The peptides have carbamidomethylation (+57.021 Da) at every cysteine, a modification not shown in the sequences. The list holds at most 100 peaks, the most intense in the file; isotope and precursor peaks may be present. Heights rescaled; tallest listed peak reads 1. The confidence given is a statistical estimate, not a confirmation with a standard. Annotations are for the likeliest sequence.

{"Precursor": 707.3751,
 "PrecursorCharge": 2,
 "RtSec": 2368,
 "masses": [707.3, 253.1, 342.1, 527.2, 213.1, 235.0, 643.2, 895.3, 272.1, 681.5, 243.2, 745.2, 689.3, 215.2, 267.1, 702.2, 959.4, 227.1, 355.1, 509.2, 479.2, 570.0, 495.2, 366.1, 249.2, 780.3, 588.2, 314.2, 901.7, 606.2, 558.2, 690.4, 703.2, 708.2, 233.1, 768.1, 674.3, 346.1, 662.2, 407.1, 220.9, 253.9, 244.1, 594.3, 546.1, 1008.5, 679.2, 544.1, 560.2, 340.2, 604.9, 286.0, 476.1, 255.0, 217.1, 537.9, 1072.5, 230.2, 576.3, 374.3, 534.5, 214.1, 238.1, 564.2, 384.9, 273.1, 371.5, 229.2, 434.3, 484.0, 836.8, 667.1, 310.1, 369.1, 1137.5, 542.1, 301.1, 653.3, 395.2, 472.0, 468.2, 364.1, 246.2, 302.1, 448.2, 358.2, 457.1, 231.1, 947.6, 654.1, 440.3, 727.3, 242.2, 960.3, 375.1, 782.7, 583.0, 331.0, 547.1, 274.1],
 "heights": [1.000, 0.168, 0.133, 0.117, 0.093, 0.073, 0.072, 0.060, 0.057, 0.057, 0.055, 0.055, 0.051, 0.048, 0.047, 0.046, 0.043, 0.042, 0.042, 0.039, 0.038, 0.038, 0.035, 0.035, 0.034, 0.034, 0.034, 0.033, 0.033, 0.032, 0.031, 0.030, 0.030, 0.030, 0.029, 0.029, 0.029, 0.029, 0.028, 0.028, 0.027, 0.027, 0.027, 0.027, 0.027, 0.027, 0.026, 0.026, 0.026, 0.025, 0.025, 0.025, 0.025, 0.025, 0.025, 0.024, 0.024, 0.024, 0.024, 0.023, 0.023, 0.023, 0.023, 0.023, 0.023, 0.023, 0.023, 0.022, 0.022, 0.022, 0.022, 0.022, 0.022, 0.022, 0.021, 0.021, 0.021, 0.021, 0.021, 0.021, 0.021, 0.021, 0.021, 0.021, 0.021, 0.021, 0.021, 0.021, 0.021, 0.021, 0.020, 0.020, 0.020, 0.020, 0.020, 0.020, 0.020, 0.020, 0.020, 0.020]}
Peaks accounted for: 213.1 (b2+), 272.1 (y2+), 314.2 (a3+), 342.1 (b3+), 355.1 (y3-H2O+), 509.2 (y5-H2O+), 527.2 (y5+), 674.3 (y6+), 745.2 (y7+), 959.4 (y9+), 960.3 (y9+ iso1), 1072.5 (y10+)
Sequence: VLELDVAM[Oxidation]PGTPR, 99%
Molecular formula: C61H104N16O20S
Calculated mass: 1412.7334 Da
Precursor mass error: +1.6 ppm
Explained intensity: 16%
Bond coverage: 7 of 12
Source protein: Organic hydroperoxide resistance protein OhrA (ohrA, O34762)
Taxon: Bacillus subtilis
Measured neutral mass: 1412.736 Da

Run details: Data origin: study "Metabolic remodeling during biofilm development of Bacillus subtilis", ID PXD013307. Sample origin: Bacillus subtilis subsp. subtilis NCIB 3610 = ATCC 6051 = DSM 10. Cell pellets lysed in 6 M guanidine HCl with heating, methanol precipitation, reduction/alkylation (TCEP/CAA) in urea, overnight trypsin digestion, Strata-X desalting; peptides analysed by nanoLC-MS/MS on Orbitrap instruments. Protease: trypsin. Tandem mass spectra were obtained by HCD. Fragment masses are of low resolution, good to about 0.5 m/z.